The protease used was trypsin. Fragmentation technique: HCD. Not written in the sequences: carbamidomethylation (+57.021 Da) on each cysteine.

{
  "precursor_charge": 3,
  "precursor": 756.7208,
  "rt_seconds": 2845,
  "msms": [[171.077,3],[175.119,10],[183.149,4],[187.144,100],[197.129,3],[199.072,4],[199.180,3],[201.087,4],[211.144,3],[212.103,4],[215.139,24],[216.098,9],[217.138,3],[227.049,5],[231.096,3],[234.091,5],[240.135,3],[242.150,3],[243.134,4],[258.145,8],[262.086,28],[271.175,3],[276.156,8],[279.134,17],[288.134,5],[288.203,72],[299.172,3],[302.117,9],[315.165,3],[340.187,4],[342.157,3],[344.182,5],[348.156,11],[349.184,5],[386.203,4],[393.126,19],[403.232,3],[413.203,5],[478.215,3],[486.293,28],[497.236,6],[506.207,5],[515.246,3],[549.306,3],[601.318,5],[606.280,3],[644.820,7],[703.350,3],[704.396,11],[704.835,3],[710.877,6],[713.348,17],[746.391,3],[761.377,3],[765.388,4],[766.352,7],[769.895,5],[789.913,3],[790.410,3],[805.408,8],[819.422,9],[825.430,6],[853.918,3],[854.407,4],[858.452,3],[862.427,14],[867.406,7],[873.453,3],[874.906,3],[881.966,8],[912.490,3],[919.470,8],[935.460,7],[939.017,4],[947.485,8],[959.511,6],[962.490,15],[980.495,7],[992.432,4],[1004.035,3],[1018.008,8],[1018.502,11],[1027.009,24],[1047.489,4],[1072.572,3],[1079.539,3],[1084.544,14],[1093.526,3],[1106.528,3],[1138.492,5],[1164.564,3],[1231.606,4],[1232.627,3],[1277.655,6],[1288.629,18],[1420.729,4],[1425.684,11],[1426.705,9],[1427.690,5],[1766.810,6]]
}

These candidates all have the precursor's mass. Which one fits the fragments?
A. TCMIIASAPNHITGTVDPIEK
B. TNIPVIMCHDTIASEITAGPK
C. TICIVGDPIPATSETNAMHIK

The answer is A, TCMIIASAPNHITGTVDPIEK. b and y ion matches: 16 for A, 3 for B and 2 for C.

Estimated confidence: 99%
Peaks accounted for: 234.091 [a2] | 258.145 [y2-18] | 262.086 [b2] | 276.156 [y2] | 393.126 [b3] | 478.215 [a4] | 486.293 [y4] | 506.207 [b4] | 601.318 [y5] | 710.877 [y13^2+] | 746.391 [y14^2+] | 789.913 [y15^2+] | 790.410 [y15^2+ isotope] | 825.430 [y16^2+] | 858.452 [y8] | 873.453 [y17-17^2+] | 881.966 [y17^2+] | 959.511 [y9] | 1004.035 [y19^2+] | 1072.572 [y10] | 1420.729 [y13]
Likely co-fragmented peptide: TIESLNALHGFHQDTTVDLR, charge 3, m/z 756.39; its peaks: 175.119 [y1] | 215.139 [b2] | 288.203 [y2] | 344.182 [b3] | 403.232 [y3] | 704.396 [y6] | 819.422 [y7] | 947.485 [y8] | 1084.544 [y9] | 1231.606 [y10] | 1288.629 [y11] | 1425.684 [y12]